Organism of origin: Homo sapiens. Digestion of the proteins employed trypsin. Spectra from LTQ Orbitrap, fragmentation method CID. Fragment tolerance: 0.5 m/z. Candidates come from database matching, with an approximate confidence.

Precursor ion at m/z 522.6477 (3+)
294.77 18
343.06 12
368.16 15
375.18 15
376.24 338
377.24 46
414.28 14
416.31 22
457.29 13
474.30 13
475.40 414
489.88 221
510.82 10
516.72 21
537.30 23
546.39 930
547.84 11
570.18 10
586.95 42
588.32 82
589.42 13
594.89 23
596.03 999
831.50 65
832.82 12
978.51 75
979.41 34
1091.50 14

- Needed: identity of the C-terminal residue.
  Lysine, symbol K.

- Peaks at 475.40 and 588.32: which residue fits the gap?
  They sit 112.92 apart, and that matches leucine or isoleucine (L/I) (residue mass 113.08).

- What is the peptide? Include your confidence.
  [TMT6plex]-IAAGSSDFLVK[TMT6plex]
Conf.: 0.99
Could also be: none in contention

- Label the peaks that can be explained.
  376.24 is y1, 377.24 is y1 isotope, 416.31 is b7^2+, 475.40 is y2, 489.88 is b8^2+, 516.72 is p-H2O^3+, 537.30 is b9-H2O^2+, 546.39 is b9^2+, 586.95 is b10-H2O^2+, 588.32 is y3, 589.42 is y3 isotope, 596.03 is b10^2+, 831.50 is b7, 978.51 is b8, 979.41 is b8 isotope

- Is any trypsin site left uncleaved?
  Count: 0.

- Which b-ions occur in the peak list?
  b7, b8, b9 and b10.